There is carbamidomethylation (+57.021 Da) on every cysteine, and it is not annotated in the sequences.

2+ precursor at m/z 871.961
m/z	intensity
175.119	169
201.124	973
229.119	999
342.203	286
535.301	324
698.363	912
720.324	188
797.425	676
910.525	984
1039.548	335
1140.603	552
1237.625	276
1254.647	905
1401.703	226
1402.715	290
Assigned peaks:
m/z 175.119: y1+
m/z 535.301: y5+
m/z 698.363: y6+
m/z 797.425: y7+
m/z 910.525: y8+
m/z 1039.548: y9+
m/z 1140.603: y10+
m/z 1254.647: y11+
m/z 1401.703: y12+
m/z 229.119: b2+
m/z 342.203: b3+
m/z 1237.625: y11-NH3+
m/z 201.124: a2+
m/z 1402.715: y12+ M+1
Assignment: DILFNTELVYGGVFR (0.99)
PTMs: none; Monoisotopic mass: 1741.9039 Da; Share of listed intensity explained: 98%; Source protein: Protein-export protein SecB (secB, P0C125); Protein positions: 82-96; Organism: Brucella abortus; Neutral mass: 1741.907 Da; Order not fixed by the main ion series: D1-I2, G11-F14

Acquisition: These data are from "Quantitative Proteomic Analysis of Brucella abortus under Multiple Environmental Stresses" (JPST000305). In terms of species, the sample is from Brucella abortus. The sample: strain: 104-M; material: cells. The proteins underwent trypsin digestion. Data acquired on Q Exactive.